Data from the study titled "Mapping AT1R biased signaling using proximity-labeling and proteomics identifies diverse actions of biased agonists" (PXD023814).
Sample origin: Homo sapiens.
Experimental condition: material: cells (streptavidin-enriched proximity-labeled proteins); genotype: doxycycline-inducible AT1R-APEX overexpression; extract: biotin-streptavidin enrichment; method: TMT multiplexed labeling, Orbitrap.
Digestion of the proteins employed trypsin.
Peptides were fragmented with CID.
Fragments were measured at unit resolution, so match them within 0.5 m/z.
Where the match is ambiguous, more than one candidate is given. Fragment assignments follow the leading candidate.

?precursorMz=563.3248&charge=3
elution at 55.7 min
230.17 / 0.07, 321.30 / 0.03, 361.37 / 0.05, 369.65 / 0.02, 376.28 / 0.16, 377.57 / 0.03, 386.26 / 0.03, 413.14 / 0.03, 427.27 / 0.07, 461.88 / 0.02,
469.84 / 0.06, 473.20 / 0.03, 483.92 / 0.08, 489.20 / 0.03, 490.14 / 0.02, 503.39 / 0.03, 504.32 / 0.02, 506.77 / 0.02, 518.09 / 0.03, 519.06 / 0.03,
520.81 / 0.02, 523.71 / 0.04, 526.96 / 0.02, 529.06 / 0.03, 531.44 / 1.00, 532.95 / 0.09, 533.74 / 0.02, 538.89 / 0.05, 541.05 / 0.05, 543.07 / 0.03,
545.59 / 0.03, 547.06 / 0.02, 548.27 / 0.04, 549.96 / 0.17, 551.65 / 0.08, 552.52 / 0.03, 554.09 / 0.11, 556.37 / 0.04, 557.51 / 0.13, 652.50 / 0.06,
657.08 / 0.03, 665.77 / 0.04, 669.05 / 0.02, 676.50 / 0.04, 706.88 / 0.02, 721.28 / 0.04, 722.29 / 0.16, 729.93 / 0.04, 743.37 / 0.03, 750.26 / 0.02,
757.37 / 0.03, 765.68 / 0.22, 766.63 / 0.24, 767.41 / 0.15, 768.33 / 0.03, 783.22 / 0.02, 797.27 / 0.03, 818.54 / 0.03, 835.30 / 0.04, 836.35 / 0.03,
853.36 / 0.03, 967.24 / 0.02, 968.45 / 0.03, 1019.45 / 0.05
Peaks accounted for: 376.28 is y1 | 722.29 is y3 | 1019.45 is y6 | 386.26 is b1 | 766.63 is b4 | 853.36 is b5 | 557.51 is parent-H2O 3+
Best match: [TMT6plex]-RPWPSLC[Carbamidomethyl]WK[TMT6plex] (0.85); or other (0.15)
PTMs: a TMT 6/10/11-plex tag on the N-terminus, carbamidomethylation on C7 and a TMT 6/10/11-plex tag on K9
Molecular formula: C74[13C]8H124N18[15N]2O16S
Precursor mass error: +5.4 ppm
Intensity explained: 18%
Bond coverage: 6 of 8
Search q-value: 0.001
Protein: Neurensin-2 (NRSN2, Q9GZP1)
Precursor neutral mass: 1686.953 Da
Order taken from the database: P2-W3, C7-W8